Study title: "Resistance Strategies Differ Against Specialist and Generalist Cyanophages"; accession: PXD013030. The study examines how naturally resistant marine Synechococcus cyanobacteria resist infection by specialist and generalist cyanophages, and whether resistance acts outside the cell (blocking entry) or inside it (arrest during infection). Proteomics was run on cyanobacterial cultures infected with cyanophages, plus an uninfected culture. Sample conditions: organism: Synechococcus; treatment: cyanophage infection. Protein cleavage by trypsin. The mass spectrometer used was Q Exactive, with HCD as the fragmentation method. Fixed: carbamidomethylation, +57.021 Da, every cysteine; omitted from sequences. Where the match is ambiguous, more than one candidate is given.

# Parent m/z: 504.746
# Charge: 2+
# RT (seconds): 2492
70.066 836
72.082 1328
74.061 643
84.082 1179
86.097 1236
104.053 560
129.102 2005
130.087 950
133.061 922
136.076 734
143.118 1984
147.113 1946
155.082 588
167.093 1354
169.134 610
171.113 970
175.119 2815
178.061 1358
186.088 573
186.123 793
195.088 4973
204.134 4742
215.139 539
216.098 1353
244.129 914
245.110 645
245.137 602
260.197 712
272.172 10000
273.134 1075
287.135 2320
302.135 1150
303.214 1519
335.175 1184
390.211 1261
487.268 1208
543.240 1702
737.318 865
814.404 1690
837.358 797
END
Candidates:
* GHPVSGSDPR [0.90]
Molecular formula: C41H65N15O15
Share of listed intensity explained: 42%
Peak identities:
- 175.12: y1
- 272.17: y2
- 814.40: y8
- 195.09: b2
- 737.32: b8
- 167.09: a2
- 244.13: internal-VSG
- 543.24: internal-PVSGSD
- 70.07: imm. P
- 72.08: imm. V